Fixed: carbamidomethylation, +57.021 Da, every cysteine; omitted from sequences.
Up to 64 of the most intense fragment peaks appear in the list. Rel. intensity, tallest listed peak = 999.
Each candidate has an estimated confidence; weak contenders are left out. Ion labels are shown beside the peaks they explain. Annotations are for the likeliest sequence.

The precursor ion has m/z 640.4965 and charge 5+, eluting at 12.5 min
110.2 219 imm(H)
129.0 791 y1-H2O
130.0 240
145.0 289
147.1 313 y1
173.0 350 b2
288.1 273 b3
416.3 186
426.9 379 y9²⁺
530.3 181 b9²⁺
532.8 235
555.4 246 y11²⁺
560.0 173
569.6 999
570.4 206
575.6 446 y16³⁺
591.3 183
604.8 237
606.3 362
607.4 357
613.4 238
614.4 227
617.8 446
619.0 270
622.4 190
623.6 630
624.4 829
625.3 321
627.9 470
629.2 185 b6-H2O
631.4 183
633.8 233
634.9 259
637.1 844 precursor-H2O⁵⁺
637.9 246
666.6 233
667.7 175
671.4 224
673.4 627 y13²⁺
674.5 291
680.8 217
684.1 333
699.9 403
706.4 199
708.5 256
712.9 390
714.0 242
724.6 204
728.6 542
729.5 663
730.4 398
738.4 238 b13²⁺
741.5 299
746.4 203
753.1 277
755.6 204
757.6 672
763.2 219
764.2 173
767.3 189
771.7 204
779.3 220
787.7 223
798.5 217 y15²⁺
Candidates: {"DGDDDEKHM[Oxidation]TEADQHLVHQEARPPGVGAK": "99%"}
Mods: oxidation on M9
Chemical formula: C131H204N42O50S
Explained intensity: 25%
Protein match: EG:80H7.11 protein (mei-38, Q9XZT3)
Order not shown by the fragments: D1-G2, D4-M9, T10-D13, H15-L16, V17-H18, Q19-E20, A21-A28

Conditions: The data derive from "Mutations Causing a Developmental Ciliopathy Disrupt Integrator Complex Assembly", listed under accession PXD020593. The study's record names Drosophila melanogaster and Homo sapiens. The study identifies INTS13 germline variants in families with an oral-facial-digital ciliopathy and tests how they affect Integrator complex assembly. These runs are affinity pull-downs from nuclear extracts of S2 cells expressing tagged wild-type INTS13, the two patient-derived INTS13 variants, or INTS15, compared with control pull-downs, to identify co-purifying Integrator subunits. Conditions of this sample: strain: S2. Protease used: trypsin. For these measurements the instrument was Orbitrap Fusion. MS2 resolution: low (0.5 m/z tolerance).